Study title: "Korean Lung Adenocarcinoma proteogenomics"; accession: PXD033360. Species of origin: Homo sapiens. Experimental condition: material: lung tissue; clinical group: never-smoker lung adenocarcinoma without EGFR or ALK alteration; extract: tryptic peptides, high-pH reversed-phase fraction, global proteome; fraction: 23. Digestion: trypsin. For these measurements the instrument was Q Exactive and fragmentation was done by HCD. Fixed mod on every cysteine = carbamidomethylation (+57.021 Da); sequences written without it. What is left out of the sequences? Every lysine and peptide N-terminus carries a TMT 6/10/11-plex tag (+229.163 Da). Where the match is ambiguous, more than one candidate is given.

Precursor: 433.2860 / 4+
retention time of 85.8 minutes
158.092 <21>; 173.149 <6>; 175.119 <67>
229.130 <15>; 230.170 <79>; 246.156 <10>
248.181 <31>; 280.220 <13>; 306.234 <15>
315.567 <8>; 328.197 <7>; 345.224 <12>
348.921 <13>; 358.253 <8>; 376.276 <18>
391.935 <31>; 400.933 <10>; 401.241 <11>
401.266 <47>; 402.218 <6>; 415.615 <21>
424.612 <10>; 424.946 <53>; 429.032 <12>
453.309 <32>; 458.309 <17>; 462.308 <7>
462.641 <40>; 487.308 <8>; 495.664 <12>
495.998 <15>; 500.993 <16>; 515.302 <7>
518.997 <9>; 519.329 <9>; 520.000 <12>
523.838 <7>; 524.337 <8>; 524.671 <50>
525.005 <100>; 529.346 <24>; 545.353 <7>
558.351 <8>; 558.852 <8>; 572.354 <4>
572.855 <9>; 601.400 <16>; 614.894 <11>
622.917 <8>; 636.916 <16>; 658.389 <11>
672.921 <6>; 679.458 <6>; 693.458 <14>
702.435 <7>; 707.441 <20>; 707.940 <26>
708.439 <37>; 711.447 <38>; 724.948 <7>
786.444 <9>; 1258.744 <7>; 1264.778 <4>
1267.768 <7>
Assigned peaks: y1 +R (175.119) | y2 +A (246.156) | y3 +V (345.224) | y4 +L (458.309) | y5 +A (529.346) | y6 +E (658.389) | y7 +Q (786.444) | y8++ +K (572.354) | b2+++ +KK (315.567) | b3+++ +Q (358.253) | b4++ +E (601.400) | b4+++ (401.266) | b5++ +A (636.916) | b5+++ (424.946) | b6++ +L (693.458) | b6+++ (462.641) | b7+++ +V (495.664) | y1-NH3 (158.092) | y2-NH3 (229.130) | y3-NH3 (328.197) | parent-NH3++++ (429.032) | whole tag (230.170) | b7+++ M+1 (495.998)
Top hit: KKQEALVAR
Match probability: 99%
Could also be: none in contention
Molecular formula: C69[13C]12H143N18[15N]3O19
Calculated mass: 1729.1183 Da
Mass error: -2.0 ppm
Explained intensity: 44%
Bond coverage: 8 of 8
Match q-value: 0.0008
Protein's organism: Homo sapiens